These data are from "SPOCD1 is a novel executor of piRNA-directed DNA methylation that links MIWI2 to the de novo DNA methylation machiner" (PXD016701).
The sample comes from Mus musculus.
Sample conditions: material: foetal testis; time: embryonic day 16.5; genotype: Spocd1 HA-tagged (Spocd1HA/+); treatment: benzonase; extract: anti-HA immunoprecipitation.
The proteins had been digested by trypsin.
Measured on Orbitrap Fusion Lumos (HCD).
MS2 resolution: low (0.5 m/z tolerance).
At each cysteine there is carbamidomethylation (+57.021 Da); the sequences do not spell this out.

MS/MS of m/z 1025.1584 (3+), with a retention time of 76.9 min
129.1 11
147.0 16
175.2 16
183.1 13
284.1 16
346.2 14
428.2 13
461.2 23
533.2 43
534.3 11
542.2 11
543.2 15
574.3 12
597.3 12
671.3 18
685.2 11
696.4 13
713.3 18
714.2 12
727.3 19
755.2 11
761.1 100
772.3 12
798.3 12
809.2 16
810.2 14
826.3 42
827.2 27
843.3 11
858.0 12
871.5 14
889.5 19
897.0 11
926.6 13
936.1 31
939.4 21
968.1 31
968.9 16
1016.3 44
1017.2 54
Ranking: {"LPADSENVLVTPSQDDQVEM(+15.99)SQNVDKAK": "90%"}
Formula: C127H209N35O51S; Explained intensity: 32%; Backbone bonds with an ion: 8 of 27; Order not fixed by the main ion series: L1-N7, V10-T11, P12-M20, S21-V24, K26-A27
Marked peaks:
y1: 147.0
a2: 183.1
y3: 346.2
y4: 461.2
b7: 727.3
a8: 798.3
b8-NH3: 809.2
b8: 826.3
b8 13C: 827.2
y8-H2O: 871.5
y8: 889.5
b9: 939.4
y17 2+: 968.1